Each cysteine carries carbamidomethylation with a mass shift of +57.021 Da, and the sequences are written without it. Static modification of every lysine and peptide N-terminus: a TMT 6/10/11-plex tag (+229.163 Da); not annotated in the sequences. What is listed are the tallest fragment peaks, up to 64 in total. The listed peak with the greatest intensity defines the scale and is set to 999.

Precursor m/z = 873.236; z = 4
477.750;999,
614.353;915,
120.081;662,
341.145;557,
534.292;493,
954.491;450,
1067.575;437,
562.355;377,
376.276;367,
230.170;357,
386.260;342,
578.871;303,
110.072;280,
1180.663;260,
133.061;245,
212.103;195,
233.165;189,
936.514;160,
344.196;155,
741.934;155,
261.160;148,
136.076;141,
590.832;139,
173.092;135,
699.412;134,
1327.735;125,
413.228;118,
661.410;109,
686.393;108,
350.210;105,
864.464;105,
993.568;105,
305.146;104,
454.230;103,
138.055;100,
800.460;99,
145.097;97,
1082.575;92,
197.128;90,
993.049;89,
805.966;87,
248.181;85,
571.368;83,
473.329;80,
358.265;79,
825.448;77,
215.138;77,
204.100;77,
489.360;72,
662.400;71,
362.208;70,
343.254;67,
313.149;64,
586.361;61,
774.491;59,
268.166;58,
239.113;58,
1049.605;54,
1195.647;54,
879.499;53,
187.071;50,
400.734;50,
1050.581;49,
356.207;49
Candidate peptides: {"ILDDLKPNDQFNLISFSGDVTHWK": 0.99}
PTMs: only the fixed ones; Formula: C152[13C]12H252N35[15N]3O45; Theoretical neutral mass: 3488.8912 Da; Cleavages seen: 14 of 23; From protein: Inter-alpha-trypsin inhibitor heavy chain 4 (ITIH4, A0A8C0M760); Location: 369-392; Measured neutral mass: 3488.915 Da; Order not shown by the fragments: L2-D3, L5-K6, P7-D9, S15-V20
Ions assigned:
* 376.276 = y1 +K
* 562.355 = y2 +W
* 699.412 = y3 +H
* 350.210 = y3^2+
* 800.460 = y4 +T
* 400.734 = y4^2+
* 343.254 = b1 +I
* 571.368 = b3 +LD
* 686.393 = b4 +D
* 578.871 = b6^2+ +LK
* 741.934 = b9^2+ +PND
* 805.966 = b10^2+ +Q
* 879.499 = b11^2+ +F
* 936.514 = b12^2+ +N
* 993.049 = b13^2+ +L
* 1049.605 = b14^2+ +I
* 358.265 = y1-H2O
* 110.072 = Imm-H
* 120.081 = Imm-F
* 230.170 = whole tag

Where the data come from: Organism: Canis lupus familiaris. Experimental condition: material: blood plasma. Proteins were subjected to digestion with trypsin. The experiment used Q Exactive Plus as its mass spectrometer.